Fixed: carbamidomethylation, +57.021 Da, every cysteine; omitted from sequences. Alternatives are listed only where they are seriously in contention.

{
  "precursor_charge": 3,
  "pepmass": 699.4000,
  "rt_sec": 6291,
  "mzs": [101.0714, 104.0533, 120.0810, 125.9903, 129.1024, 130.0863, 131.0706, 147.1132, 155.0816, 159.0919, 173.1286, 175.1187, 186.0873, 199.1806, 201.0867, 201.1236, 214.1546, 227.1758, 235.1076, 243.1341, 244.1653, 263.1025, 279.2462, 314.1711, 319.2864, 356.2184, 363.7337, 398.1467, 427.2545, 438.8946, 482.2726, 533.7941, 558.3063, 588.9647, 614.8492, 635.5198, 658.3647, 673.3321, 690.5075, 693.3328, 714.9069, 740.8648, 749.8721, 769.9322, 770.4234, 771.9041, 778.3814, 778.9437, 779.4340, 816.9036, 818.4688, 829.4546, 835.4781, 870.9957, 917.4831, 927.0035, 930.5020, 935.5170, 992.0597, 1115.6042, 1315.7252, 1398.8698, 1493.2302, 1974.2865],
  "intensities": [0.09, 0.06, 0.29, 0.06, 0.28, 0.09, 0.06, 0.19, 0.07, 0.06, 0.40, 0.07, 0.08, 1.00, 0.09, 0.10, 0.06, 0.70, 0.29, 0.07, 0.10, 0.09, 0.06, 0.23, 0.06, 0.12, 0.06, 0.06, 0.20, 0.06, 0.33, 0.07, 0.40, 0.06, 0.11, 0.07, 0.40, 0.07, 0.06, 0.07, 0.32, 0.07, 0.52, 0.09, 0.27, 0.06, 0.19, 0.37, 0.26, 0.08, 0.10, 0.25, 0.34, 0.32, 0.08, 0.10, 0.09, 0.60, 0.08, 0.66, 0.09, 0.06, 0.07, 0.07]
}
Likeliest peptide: LLEALQLSLPAEAQSKKEK, strong
Modifications: none | Elemental formula: C93H162N24O30 | Intensity explained: 65% | Backbone bonds with an ion: 11 of 18 | Protein's organism: Homo sapiens | Order not fixed by the main ion series: P10-E12, A13-E18
Annotated peaks: 199.1806 a(2); 227.1758 b(2); 1115.6042 y(10); 935.5170 y(17)(2+); 558.3063 y(10)(2+); 658.3647 y(12)(2+); 173.1286 int. LS-CO; 778.9437 y(14)(2+); 835.4781 y(15)(2+); 714.9069 y(13)(2+); 870.9957 y(16)(2+); 129.1024 y(1)-H2O; 770.4234 y(14)-NH3(2+); 314.1711 int. LEA; 427.2545 b(4); 147.1132 y(1); 356.2184 b(3); 614.8492 y(11)(2+); 927.0035 y(17)-NH3(2+); 818.4688 y(7); 201.1236 int. LS; 201.0867 int. EA; 1315.7252 y(12); 101.0714 imm. Q; 130.0863 y(1)-NH3; 769.9322 y(14)-H2O(2+); 992.0597 y(18)(2+); 243.1341 int. LE

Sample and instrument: In terms of species, the sample is from Homo sapiens. The proteins were cleaved with trypsin. Fragmentation was done with HCD.